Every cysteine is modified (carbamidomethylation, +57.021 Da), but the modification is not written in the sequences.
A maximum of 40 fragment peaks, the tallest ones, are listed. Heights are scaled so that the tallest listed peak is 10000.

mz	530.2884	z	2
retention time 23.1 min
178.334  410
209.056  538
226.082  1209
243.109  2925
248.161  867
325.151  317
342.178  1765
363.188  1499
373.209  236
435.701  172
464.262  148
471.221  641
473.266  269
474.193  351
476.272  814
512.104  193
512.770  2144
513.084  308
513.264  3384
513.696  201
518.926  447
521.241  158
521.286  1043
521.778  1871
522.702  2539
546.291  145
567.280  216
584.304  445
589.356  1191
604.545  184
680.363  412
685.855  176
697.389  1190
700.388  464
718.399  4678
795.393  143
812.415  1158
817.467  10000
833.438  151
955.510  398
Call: NQVELLDTK
ID confidence: 99%
Calculated monoisotopic mass: 1058.5608 Da
Precursor error: +1.4 ppm
Matched intensity: 73%
Backbone bonds with an ion: 7 of 8
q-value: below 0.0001
Measured neutral mass: 1058.562 Da
Order not fixed by the main ion series: T8-K9
Labelled peaks: {"b2-NH3": 226.08, "b2": 243.11, "y2": 248.16, "b3-NH3": 325.15, "b3": 342.18, "y3": 363.19, "y8-H2O++": 464.26, "b4": 471.22, "y8++": 473.27, "y4": 476.27, "parent-H2O++": 521.29, "parent-NH3++": 521.78, "b5-NH3": 567.28, "b5": 584.30, "y5": 589.36, "b6-NH3": 680.36, "b6": 697.39, "y6-H2O": 700.39, "y6": 718.40, "b7-NH3": 795.39, "b7": 812.42, "y7": 817.47}

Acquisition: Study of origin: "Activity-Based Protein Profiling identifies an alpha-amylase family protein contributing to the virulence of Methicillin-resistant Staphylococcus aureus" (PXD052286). This sample is of Staphylococcus aureus origin. Sample conditions: strain: USA300 JE2; material: cells; medium: tryptic soy agar with 100 mM MgCl2; time: 24 h growth; extract: streptavidin enrichment of probe-labelled proteins. The proteins had been digested by trypsin. Spectra were acquired by CID fragmentation; the instrument was LTQ Orbitrap.